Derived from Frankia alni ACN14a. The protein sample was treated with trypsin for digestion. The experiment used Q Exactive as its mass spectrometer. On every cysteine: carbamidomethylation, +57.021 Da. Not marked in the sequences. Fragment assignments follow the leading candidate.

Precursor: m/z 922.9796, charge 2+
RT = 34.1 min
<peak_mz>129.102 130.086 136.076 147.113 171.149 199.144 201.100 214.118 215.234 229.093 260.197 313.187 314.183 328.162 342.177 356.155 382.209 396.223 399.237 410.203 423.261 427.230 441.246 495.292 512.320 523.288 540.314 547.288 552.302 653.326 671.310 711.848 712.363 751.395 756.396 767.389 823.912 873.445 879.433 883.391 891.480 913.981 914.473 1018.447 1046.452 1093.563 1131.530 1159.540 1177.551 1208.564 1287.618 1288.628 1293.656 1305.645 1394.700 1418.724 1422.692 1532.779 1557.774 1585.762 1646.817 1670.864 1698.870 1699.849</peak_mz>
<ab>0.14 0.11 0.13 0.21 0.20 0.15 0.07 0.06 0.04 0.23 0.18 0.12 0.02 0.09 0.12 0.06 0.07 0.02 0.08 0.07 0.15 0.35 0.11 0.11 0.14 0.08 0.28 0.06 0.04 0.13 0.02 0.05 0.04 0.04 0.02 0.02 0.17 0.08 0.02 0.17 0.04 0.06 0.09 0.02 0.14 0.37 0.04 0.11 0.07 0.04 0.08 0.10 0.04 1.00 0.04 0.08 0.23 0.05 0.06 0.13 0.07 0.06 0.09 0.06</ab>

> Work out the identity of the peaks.
129.102 -> y1-H2O | 130.086 -> y1-NH3 | 136.076 -> imm(Y) | 147.113 -> y1 | 171.149 -> a2 | 199.144 -> b2 | 201.100 -> NN-CO internal | 214.118 -> VN internal | 229.093 -> NN internal | 260.197 -> y2 | 313.187 -> b3 | 328.162 -> VNN internal | 342.177 -> NNI internal | 399.237 -> a4 | 410.203 -> b4-NH3 | 423.261 -> y3 | 427.230 -> b4 | 441.246 -> VNNI internal | 512.320 -> a5 | 523.288 -> b5-NH3 | 540.314 -> b5 | 547.288 -> y9++ | 552.302 -> y4 | 653.326 -> y11++ | 711.848 -> b13++ | 751.395 -> y6 | 823.912 -> y14++ | 873.445 -> y15++ | 913.981 -> p-H2O++ | 914.473 -> p-NH3++ | 1093.563 -> y9 | 1288.628 -> y11-NH3 | 1293.656 -> b12 | 1305.645 -> y11 | 1394.700 -> a13 | 1418.724 -> y12 | 1422.692 -> b13 | 1532.779 -> y13 | 1557.774 -> a14 | 1585.762 -> b14 | 1646.817 -> y14

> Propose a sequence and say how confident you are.
VVNNIPDARDQAEYLK
Posterior probability: 0.99

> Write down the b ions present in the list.
b2, b3, b4, b5, b12, b13 and b14.

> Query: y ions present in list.
y1, y2, y3, y4, y6, y9, y11, y12, y13, y14 and y15.